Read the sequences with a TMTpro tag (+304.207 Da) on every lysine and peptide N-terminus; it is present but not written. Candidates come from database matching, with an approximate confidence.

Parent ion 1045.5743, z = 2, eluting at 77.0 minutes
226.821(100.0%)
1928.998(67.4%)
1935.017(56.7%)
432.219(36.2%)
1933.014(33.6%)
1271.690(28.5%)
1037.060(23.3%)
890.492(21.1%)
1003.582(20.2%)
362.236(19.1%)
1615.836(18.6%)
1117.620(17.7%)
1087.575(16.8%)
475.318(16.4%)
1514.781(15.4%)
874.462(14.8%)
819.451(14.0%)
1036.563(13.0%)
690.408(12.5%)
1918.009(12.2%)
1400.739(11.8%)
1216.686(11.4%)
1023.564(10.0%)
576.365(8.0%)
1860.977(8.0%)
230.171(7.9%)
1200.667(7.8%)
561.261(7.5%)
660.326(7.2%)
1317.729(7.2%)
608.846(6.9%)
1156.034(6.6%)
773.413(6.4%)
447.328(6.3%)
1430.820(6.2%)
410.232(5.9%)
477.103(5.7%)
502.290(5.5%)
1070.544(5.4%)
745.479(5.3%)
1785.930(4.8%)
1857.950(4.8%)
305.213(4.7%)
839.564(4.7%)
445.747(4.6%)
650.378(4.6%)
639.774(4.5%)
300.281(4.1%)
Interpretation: GLTNEALNVTLVEAGER (99%)
Molecular formula: C83[13C]7H153N23[15N]2O31
Calculated mass: 2089.1340 Da
Observed mass: 2089.134 Da
Peak annotations: 305.213 [cleaved tag]; 362.236 [b1]; 432.219 [y4]; 447.328 [a2]; 475.318 [b2]; 561.261 [y5]; 576.365 [b3]; 660.326 [y6]; 690.408 [b4]; 773.413 [y7]; 819.451 [b5]; 874.462 [y8]; 890.492 [b6]; 1003.582 [b7]; 1036.563 [prec-H2O²⁺]; 1037.060 [prec-NH3²⁺]; 1070.544 [y10-NH3]; 1087.575 [y10]; 1117.620 [b8]; 1200.667 [y11]; 1216.686 [b9]; 1271.690 [y12]; 1317.729 [b10]; 1400.739 [y13]; 1430.820 [b11]; 1514.781 [y14]; 1615.836 [y15]

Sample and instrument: The digest was prepared with trypsin. The mass spectrometer was Orbitrap Fusion Lumos.